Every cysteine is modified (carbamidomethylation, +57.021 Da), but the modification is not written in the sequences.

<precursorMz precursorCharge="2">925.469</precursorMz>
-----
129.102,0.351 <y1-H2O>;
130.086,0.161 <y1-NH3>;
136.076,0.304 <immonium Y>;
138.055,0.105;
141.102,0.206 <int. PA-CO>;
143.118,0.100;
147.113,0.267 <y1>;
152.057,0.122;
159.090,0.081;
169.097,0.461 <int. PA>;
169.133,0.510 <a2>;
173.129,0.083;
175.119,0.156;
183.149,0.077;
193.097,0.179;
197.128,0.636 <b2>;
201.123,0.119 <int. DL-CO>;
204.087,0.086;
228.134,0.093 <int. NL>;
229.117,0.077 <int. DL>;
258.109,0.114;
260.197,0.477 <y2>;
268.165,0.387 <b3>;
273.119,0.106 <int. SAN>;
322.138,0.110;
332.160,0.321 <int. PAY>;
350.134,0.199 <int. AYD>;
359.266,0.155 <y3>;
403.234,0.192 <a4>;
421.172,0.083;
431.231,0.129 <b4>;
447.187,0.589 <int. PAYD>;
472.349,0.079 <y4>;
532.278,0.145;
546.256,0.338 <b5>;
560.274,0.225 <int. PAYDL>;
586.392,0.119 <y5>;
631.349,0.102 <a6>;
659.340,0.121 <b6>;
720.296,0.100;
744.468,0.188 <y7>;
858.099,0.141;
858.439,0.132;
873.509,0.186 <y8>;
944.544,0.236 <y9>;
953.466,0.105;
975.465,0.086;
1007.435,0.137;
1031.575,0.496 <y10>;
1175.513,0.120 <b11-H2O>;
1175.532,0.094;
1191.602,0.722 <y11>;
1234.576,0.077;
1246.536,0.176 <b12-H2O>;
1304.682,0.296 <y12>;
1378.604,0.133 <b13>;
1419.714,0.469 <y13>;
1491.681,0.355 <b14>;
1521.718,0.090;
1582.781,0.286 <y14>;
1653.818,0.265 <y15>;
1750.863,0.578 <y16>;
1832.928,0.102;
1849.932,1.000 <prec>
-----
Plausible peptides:
1. VPAYDLCSAESANLVLK [99%]
Matched intensity: 83% | Cleavages seen: 15 of 16 | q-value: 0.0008 | From protein: von Willebrand factor A domain-containing protein 5A (Vwa5a, Q99KC8) | Position in protein: 639-655 | Taxon: Mus musculus

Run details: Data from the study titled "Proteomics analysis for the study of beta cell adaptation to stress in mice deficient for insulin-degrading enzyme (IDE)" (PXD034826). Material from Mus musculus was analysed. Islets (~100 per mouse) lysed in RIPA, ethanol-precipitated, reduced/alkylated (TCEP/CAA), trypsin digested; nanoLC on 50 cm C18 column, 180 min gradient, Q Exactive Plus, top-10 data-dependent HCD, triplicate injections. Sample details: strain: NOD; material: pancreatic islets. Proteins were proteolysed with trypsin. Fragment m/z values are singly charged equivalents where a charge could be assigned, and as recorded otherwise.